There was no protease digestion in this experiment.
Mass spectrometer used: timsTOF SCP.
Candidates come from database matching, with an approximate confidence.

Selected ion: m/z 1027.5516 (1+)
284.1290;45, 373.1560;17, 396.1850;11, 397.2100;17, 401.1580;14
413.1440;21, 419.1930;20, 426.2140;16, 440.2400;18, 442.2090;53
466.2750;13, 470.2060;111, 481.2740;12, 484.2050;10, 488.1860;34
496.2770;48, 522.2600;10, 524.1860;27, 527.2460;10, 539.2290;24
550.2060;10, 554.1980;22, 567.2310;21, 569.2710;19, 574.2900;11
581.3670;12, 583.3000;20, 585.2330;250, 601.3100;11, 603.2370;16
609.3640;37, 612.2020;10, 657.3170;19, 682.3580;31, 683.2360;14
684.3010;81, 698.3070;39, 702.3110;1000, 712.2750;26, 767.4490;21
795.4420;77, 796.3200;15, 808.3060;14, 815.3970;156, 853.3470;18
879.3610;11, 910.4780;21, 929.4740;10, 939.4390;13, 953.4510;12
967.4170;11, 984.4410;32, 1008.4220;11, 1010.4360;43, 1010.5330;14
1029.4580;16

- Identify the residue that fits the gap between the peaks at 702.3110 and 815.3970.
  A difference of 113.0860 is observed; it matches leucine or isoleucine (L/I), residue mass 113.0841.

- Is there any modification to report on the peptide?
  No, nothing to report.

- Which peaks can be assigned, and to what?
  y3 +WDV at 419.1930, y6 +PGE at 702.3110, y7 +L at 815.3970, b6 at 609.3640, b7 +W at 795.4420, b8 +D at 910.4780, y6-H2O at 684.3010, a6 at 581.3670, a7 at 767.4490, parent-NH3 at 1010.5330, int PGE at 284.1290, int GEW at 373.1560, int LPGE at 397.2100, int PGEW at 470.2060, int GEWD at 488.1860, int PGEWD at 585.2330

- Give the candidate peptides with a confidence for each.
  VLLPGEWDV
Assignment confidence: 0.99
Not ruled out: none close

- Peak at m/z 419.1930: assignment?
  The ion observed at m/z 419.1930 is y3. It represents the last 3 residues (WDV), charge 1+.

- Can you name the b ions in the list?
  b6, b7 and b8.